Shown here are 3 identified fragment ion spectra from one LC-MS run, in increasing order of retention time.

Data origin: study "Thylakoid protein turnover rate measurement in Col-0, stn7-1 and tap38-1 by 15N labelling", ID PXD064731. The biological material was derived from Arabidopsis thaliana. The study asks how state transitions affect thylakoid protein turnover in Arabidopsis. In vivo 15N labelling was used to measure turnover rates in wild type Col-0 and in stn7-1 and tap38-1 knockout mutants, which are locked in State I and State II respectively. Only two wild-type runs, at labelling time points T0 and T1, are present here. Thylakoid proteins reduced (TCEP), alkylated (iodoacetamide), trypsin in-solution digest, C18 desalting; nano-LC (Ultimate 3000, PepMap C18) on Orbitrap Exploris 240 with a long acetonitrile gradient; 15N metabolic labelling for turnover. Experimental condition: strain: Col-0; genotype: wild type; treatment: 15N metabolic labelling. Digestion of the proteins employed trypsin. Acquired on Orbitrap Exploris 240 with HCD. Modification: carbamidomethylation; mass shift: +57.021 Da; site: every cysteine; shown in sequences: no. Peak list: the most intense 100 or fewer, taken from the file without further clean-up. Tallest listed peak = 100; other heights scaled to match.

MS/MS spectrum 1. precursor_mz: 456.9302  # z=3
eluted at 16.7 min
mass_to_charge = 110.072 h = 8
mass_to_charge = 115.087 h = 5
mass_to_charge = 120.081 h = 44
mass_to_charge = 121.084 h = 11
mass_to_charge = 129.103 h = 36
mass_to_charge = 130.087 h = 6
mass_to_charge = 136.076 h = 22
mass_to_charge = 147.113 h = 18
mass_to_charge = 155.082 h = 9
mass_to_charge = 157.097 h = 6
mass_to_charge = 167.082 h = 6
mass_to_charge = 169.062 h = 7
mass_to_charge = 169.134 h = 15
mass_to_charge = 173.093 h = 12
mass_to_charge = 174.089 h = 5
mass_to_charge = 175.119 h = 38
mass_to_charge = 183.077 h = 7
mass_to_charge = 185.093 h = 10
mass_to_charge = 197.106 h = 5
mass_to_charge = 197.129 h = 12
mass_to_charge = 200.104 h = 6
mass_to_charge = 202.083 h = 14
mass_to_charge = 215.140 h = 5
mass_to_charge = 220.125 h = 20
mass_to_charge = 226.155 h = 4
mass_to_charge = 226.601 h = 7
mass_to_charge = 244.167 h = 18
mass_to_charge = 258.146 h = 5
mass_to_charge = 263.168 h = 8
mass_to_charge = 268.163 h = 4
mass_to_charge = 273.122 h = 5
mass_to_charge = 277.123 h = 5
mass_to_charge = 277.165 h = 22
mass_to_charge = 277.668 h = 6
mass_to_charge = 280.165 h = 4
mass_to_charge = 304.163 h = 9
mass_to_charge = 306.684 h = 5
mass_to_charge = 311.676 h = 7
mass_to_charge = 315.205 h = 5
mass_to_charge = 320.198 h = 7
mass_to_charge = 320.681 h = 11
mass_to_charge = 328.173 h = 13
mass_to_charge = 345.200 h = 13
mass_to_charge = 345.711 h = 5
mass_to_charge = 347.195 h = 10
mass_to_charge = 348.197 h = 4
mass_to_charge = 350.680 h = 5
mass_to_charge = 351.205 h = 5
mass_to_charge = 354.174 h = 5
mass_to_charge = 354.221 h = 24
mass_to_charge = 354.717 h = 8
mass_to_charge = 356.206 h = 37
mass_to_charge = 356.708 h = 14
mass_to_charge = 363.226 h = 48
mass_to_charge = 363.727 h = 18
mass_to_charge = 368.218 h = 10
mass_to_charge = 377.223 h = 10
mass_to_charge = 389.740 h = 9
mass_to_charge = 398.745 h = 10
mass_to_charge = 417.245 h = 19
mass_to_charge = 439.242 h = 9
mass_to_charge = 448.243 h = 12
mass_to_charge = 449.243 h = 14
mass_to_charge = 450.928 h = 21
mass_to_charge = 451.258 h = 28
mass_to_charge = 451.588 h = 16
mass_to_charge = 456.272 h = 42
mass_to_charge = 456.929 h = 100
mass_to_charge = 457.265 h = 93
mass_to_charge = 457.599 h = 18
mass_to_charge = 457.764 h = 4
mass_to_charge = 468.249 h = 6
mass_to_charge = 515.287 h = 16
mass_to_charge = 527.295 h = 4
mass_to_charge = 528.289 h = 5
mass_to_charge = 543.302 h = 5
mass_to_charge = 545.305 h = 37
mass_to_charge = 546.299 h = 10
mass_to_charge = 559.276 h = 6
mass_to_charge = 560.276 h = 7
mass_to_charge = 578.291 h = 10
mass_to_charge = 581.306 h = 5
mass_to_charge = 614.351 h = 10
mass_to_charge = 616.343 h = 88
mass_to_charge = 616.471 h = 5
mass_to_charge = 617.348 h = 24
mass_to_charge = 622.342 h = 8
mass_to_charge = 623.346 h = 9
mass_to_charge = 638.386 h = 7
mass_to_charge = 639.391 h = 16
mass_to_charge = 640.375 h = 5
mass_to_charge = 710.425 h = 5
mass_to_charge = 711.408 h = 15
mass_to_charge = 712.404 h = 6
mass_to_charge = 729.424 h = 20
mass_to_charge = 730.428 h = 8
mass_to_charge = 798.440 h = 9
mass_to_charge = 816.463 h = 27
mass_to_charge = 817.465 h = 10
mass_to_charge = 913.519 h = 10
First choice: RGNKPSIAQIER
Posterior probability: 0.99
Formula: C57H101N21O18
Intensity explained: 49%
Peak identities:
parent^3+	456.929
parent^3+ iso1	457.265
y(5)	616.343
y(1)	175.119
y(4)	545.305
parent-17^3+	451.258
y(7)	816.463
y(5) iso1	617.348
b(5)^2+	277.165
parent-18^3+	450.928
b(4)-17^2+	220.125
y(6)	729.424
y(3)	417.245
parent^3+ iso2	457.599
parent-17^3+ iso1	451.588
b(3)	328.173
b(6)^2+	320.681
y(8)	913.519
internal-PS	185.093
b(7)-18^2+	368.218
y(7) iso1	817.465
b(7)^2+	377.223
y(2)	304.163
b(4)-17	439.242
y(6) iso1	730.428
b(6)-18	622.342
b(6)-18^2+	311.676
b(5)^2+ iso1	277.668
internal-AQ	200.104
internal-PS-28	157.097
internal-PS-18	167.082
b(2)-17	197.106
b(5)-18^2+	268.163
internal-KP	226.155
y(4)-18	527.295

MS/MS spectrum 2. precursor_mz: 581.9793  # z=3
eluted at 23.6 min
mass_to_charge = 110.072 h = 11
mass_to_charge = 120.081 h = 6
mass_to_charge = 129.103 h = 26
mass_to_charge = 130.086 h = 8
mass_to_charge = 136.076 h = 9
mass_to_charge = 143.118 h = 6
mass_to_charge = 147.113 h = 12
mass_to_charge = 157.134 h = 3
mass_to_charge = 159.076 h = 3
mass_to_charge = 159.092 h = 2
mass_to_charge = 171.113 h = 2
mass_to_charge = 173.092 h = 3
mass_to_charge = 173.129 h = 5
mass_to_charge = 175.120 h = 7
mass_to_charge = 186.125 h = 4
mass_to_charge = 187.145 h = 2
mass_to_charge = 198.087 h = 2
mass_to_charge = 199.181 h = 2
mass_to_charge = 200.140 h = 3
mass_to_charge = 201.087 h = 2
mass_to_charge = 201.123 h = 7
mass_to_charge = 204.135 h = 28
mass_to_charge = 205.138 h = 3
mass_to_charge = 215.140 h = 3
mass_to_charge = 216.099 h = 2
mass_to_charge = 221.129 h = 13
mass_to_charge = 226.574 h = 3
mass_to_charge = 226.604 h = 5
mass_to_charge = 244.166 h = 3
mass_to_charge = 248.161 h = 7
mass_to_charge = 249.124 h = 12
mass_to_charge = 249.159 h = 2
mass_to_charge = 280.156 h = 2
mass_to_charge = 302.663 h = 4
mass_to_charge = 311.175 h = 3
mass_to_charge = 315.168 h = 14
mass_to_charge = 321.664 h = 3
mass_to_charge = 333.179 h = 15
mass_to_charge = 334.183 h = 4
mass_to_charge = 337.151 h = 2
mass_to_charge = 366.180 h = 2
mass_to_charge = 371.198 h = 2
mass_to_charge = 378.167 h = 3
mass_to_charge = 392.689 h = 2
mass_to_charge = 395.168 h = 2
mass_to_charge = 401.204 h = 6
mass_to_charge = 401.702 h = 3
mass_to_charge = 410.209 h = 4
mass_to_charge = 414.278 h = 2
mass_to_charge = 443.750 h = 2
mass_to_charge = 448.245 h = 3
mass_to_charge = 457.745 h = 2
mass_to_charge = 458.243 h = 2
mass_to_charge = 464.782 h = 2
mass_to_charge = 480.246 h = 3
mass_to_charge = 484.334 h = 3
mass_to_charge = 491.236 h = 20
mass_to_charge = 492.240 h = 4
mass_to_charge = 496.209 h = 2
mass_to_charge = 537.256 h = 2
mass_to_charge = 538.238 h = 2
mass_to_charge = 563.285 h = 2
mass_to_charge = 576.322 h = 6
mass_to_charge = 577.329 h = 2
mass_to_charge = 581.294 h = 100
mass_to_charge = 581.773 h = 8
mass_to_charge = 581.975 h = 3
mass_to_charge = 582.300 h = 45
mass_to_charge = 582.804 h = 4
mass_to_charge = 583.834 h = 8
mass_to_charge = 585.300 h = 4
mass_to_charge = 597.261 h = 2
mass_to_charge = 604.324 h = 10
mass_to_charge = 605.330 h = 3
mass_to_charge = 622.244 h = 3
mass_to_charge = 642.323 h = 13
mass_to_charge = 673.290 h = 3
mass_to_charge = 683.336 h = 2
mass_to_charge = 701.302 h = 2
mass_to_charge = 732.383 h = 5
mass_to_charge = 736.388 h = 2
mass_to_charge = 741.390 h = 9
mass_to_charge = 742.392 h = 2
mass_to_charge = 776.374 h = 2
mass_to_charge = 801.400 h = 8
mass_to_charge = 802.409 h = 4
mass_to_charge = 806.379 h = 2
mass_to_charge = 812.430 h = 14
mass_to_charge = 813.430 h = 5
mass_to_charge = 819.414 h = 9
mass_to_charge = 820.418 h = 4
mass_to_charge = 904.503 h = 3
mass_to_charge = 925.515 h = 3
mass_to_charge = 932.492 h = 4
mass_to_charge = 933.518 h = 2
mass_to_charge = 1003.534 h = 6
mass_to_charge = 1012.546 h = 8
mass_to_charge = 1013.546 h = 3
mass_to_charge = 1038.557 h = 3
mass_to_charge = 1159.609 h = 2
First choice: RGYNIQSLAVGHAETK
Posterior probability: 0.99
Formula: C75H122N24O24
Intensity explained: 45%
Peak identities:
y(1)-18	129.103
b(4)	491.236
y(8)	812.430
y(6)	642.323
y(1)	147.113
immonium H	110.072
b(5)	604.324
b(7)	819.414
immonium Y	136.076
y(7)	741.390
y(10)	1012.546
y(1)-17	130.086
b(7)-18	801.400
y(2)	248.161
internal-SL	201.123
internal-AV-28	143.118
b(9)	1003.534
b(7)-18^2+	401.204
a(5)	576.322
b(6)	732.383
y(8) iso1	813.430
internal-SL-28	173.129
b(7)-18 iso1	802.409
y(5)	585.300
b(7) iso1	820.418
b(7)^2+	410.209
b(4) iso1	492.240
b(8)	932.492
b(5)^2+	302.663
internal-AE-28	173.092
b(7)-18^2+ iso1	401.702
y(9)	925.515
b(5) iso1	605.330
y(10) iso1	1013.546
y(4)	448.245
a(8)	904.503
y(6)^2+	321.664
parent^3+	581.975
internal-QS	216.099
y(7)^2+	371.198
y(7) iso1	742.392
b(8)-18^2+	457.745
internal-QS-18	198.087
internal-GHAE	395.168
internal-AE	201.087
internal-AV	171.113
b(8)-18^2+ iso1	458.243
b(11)	1159.609
a(5) iso1	577.329

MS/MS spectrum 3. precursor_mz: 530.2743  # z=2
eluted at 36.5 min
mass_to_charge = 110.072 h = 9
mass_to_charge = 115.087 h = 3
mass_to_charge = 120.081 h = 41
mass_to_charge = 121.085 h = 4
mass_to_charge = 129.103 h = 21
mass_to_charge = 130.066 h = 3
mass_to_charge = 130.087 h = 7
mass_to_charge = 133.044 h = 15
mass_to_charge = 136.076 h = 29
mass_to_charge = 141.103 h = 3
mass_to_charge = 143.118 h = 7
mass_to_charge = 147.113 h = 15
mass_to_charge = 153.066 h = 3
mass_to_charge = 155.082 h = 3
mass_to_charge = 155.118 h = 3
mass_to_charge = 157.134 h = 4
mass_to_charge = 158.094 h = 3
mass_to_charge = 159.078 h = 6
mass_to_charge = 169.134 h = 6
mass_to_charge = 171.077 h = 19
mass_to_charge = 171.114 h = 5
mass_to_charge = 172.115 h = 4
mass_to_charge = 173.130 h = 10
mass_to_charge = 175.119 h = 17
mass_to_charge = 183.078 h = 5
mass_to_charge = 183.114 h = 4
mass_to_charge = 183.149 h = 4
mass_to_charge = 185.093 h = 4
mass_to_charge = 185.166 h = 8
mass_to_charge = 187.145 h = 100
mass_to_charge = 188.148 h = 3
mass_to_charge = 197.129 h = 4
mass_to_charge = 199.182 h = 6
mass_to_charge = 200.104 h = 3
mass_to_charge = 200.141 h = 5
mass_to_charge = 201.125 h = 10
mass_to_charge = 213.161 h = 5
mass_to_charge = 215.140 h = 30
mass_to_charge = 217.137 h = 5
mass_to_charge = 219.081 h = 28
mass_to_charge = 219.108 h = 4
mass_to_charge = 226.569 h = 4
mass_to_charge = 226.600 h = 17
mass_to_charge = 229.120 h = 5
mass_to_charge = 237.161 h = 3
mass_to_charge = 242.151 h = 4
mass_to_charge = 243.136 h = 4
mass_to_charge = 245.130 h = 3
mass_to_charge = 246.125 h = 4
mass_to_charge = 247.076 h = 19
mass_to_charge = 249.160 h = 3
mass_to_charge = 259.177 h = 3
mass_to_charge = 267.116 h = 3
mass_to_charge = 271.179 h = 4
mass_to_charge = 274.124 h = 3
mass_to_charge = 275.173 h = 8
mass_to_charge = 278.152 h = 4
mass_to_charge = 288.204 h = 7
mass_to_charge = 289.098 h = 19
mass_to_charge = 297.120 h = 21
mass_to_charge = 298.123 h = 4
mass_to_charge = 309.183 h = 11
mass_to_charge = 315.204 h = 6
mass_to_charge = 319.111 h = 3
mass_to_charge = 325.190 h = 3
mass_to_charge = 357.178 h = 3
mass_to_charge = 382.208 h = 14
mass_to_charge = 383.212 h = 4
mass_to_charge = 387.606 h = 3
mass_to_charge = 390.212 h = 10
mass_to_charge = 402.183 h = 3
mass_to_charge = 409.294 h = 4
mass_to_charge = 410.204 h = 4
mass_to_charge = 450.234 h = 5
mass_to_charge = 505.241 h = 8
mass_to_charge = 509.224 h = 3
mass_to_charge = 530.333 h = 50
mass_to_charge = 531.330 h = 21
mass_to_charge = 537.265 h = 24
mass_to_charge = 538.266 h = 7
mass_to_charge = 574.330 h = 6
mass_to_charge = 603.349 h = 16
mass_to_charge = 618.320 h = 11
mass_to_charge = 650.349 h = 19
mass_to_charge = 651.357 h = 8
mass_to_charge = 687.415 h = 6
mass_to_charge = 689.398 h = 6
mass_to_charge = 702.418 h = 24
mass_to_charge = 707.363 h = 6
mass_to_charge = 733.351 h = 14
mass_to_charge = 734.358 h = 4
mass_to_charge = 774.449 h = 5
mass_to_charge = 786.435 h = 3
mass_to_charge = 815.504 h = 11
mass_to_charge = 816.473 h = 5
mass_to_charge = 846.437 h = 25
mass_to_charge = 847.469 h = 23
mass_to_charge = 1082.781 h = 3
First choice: (-17.03)-QANILSTSSR
Posterior probability: 0.90
Formula: C43H74N14O17
Intensity explained: 14%
Peak identities:
y(5)	537.265
b(3)	297.120
y(6)	650.349
y(1)	175.119
a(4)	382.208
y(6) iso1	651.357
y(5) iso1	538.266
b(2)	183.078
y(4)	450.234
b(3) iso1	298.123
a(4) iso1	383.212
b(4)	410.204
y(1)-17	158.094
a(2)	155.082
y(2)-17	245.130